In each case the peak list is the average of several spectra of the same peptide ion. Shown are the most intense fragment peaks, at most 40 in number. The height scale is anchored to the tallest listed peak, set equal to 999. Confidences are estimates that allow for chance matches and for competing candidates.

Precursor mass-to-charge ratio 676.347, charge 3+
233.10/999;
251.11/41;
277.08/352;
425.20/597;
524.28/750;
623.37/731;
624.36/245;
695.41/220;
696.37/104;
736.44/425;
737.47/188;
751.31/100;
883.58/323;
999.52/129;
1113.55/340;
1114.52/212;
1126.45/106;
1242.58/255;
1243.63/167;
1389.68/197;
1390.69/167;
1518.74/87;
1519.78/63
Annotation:
- a2, 233.10
- y4, 524.28
- y5, 623.37
- y3, 425.20
- y6, 736.44
- y9, 1113.55
- y7, 883.58
- y10, 1242.58
- y5 isotope, 624.36
- y11^2, 695.41
- y9 isotope, 1114.52
- y11, 1389.68
- y6 isotope, 737.47
- y10 isotope, 1243.63
- y11 isotope, 1390.69
- b9-H2O, 1126.45
- y12-NH3^2 or y12-H2O^2, 751.31
- y12, 1518.74
- y12 isotope, 1519.78
Best match: FLTFEFEDDFLVVLHR [almost certain, 99%]
Elemental formula: C98H139N21O26

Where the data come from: The origin of the sample is Zea mays. Fragmentation method: HCD. The fragment scans are low resolution (about ±0.5 m/z).